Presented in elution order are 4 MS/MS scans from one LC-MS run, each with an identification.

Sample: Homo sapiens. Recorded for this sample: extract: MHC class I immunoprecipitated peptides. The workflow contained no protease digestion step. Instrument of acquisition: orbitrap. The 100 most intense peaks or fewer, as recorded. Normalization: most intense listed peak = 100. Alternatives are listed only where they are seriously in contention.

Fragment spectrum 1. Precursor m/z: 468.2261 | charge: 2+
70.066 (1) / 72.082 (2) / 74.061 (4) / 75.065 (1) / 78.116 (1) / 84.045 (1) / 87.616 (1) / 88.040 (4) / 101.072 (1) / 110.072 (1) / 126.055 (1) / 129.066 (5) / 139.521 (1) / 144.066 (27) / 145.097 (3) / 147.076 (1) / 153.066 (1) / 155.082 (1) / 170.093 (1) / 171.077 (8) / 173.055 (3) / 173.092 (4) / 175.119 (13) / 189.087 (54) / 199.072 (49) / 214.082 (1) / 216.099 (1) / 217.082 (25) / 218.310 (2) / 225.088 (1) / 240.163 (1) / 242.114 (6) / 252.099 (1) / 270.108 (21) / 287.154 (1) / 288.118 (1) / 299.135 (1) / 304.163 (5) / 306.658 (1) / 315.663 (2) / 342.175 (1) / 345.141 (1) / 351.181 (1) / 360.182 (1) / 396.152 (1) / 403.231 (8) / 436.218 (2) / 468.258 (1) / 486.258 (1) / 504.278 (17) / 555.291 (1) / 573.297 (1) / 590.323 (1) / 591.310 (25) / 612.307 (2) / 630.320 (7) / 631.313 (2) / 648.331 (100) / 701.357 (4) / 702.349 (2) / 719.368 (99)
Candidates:
- DTAGSTVER: 99%
Modified residues: none
Precursor error: +2.2 ppm
Source protein: Zinc finger protein 710 (ZNF710, Q8N1W2)
Residues: 257-265
Species: Homo sapiens
Ion assignments:
175.119  y1+
304.163  y2+
403.231  y3+
504.278  y4+
591.310  y5+
648.331  y6+
719.368  y7+
217.082  b2+
288.118  b3+
345.141  b4+
573.297  y5-H2O+
287.154  y5-H2O++
630.320  y6-H2O+
315.663  y6-H2O++
701.357  y7-H2O+
702.349  y7-NH3+
351.181  y7-H2O++
199.072  b2-H2O+
270.108  b3-H2O+
88.040  a1+
189.087  a2+
101.072  int(AG-CO)
129.066  int(AG)
145.097  int(TA-CO)
155.082  int(TA-H2O)
173.092  int(TA)
216.099  int(AGS)
72.082  immonium V
74.061  immonium T
84.045  immonium E-H2O
75.065  immonium T isotope

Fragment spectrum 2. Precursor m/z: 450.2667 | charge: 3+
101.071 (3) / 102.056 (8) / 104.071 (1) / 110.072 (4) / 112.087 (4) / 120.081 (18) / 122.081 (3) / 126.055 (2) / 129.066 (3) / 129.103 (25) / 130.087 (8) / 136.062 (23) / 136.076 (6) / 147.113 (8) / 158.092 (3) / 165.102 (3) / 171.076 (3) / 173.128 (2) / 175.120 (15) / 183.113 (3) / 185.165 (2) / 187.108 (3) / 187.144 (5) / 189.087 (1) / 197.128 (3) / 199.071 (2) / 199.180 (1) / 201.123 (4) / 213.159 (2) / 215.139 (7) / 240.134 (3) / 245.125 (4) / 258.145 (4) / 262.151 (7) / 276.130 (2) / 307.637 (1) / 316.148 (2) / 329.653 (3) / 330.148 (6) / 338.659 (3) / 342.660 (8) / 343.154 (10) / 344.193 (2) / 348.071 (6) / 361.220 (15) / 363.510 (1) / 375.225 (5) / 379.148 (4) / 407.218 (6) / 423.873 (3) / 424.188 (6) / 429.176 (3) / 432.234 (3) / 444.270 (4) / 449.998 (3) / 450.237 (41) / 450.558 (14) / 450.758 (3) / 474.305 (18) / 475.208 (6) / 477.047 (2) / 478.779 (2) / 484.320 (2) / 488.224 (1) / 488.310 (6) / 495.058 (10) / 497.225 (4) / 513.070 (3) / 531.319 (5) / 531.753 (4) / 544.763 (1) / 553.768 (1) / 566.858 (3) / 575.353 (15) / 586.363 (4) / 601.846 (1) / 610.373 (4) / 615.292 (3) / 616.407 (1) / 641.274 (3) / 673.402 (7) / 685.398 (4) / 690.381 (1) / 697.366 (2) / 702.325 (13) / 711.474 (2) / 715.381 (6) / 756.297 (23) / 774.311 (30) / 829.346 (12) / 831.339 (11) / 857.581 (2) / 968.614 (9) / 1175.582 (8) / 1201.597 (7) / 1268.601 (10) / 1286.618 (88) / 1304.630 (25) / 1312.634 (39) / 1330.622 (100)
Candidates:
- ESFQKLKIVEK: 90%
Modified residues: none
Precursor error: +1.5 ppm
Source protein: Heat shock factor 2-binding protein (HSF2BP, O75031)
Residues: 52-62
Species: Homo sapiens
Ion assignments:
147.113  y1+
375.225  y3+
488.310  y4+
616.407  y5+
857.581  y7+
566.858  y9++
610.373  y10++
601.846  b10++
129.103  y1-H2O+
130.087  y1-NH3+
258.145  y2-H2O+
711.474  y6-H2O+
968.614  y8-NH3+
484.320  y8-H2O++
199.071  b2-H2O+
715.381  b6-H2O+
478.779  b8-H2O++
102.056  a1+
189.087  a2+
444.270  prec-H2O+++
101.071  immonium Q
120.081  immonium F

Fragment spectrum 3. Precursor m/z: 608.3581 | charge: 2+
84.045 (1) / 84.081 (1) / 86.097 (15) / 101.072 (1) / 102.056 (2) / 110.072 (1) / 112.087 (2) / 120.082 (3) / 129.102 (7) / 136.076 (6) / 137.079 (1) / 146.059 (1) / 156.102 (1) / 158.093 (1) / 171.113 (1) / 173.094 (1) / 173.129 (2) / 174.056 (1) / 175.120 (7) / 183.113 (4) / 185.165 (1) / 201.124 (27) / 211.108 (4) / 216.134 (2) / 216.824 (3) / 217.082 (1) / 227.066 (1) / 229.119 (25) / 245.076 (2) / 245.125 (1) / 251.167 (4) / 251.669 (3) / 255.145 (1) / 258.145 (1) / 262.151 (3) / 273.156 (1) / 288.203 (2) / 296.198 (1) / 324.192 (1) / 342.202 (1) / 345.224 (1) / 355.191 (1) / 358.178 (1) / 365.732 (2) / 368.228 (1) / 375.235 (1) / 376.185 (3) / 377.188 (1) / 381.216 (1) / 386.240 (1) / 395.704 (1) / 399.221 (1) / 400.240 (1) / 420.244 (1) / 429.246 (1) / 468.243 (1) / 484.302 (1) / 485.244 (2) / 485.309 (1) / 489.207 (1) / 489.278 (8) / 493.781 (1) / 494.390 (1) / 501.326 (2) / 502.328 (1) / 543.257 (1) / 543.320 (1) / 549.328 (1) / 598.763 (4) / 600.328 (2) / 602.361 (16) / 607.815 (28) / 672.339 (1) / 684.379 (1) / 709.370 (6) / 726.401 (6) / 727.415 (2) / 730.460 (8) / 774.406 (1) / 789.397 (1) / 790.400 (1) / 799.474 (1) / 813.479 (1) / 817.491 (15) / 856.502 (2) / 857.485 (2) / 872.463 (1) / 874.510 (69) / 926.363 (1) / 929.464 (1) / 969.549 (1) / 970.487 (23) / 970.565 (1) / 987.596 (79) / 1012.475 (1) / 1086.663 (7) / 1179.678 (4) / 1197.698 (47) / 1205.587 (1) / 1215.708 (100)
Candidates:
- EVIGSKLNISR: 99%
Modified residues: none
Precursor error: +2.8 ppm
Source protein: Midasin (MDN1, Q9NU22)
Residues: 595-605
Species: Homo sapiens
Ion assignments:
175.120  y1+
262.151  y2+
375.235  y3+
489.278  y4+
602.361  y5+
730.460  y6+
365.732  y6++
817.491  y7+
874.510  y8+
987.596  y9+
1086.663  y10+
229.119  b2+
342.202  b3+
399.221  b4+
158.093  y1-NH3+
245.125  y2-NH3+
799.474  y7-H2O+
400.240  y7-H2O++
856.502  y8-H2O+
857.485  y8-NH3+
429.246  y8-NH3++
970.565  y9-NH3+
211.108  b2-H2O+
324.192  b3-H2O+
381.216  b4-H2O+
468.243  b5-H2O+
102.056  a1+
201.124  a2+
1215.708  prec+
171.113  int(IG)
216.134  int(SK)
255.145  int(GSK-H2O)
258.145  int(IGS)
273.156  int(GSK)
386.240  int(IGSK)
84.045  immonium E-H2O
84.081  immonium K-NH3
86.097  immonium L/I
112.087  immonium R-NH3

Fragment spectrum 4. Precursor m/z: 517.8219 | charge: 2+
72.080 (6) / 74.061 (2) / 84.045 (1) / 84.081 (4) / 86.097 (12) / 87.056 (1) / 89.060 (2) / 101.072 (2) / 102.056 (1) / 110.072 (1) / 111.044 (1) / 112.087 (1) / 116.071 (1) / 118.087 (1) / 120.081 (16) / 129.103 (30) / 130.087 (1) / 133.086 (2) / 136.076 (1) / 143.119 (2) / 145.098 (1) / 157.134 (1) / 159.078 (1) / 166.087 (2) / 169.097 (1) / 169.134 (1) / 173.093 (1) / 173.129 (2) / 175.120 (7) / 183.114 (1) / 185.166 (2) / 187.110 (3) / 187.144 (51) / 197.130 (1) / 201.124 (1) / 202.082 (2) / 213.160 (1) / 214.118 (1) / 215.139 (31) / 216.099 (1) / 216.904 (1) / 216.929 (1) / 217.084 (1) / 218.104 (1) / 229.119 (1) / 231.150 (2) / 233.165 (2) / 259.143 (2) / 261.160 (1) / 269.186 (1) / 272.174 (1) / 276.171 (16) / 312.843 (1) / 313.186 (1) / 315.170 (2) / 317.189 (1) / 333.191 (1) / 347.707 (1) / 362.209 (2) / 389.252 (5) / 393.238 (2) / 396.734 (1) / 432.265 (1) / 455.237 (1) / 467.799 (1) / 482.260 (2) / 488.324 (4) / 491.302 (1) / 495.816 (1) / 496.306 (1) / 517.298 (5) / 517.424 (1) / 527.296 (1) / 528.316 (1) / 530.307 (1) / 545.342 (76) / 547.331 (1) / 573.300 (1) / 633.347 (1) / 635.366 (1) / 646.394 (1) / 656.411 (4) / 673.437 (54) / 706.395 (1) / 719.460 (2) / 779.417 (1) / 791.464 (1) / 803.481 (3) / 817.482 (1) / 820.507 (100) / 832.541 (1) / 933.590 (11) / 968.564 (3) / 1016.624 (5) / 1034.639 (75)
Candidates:
- TLFKGVITR: 99%
Modified residues: none
Precursor error: +0.8 ppm
Source protein: Structural maintenance of chromosomes flexible hinge domain-containing protein 1 (SMCHD1, A6NHR9)
Residues: 577-585
Species: Homo sapiens
Ion assignments:
175.120  y1+
276.171  y2+
389.252  y3+
488.324  y4+
545.342  y5+
673.437  y6+
820.507  y7+
933.590  y8+
215.139  b2+
362.209  b3+
547.331  b5+
646.394  b6+
259.143  y2-NH3+
528.316  y5-NH3+
656.411  y6-NH3+
803.481  y7-NH3+
197.130  b2-H2O+
74.061  a1+
187.144  a2+
1034.639  prec+
185.166  int(VI-CO)
213.160  int(VI)
233.165  int(LF-CO)
261.160  int(LF)
333.191  int(FKG)
432.265  int(FKGV)
72.080  immonium V
84.081  immonium K-NH3
86.097  immonium L/I
112.087  immonium R-NH3
120.081  immonium F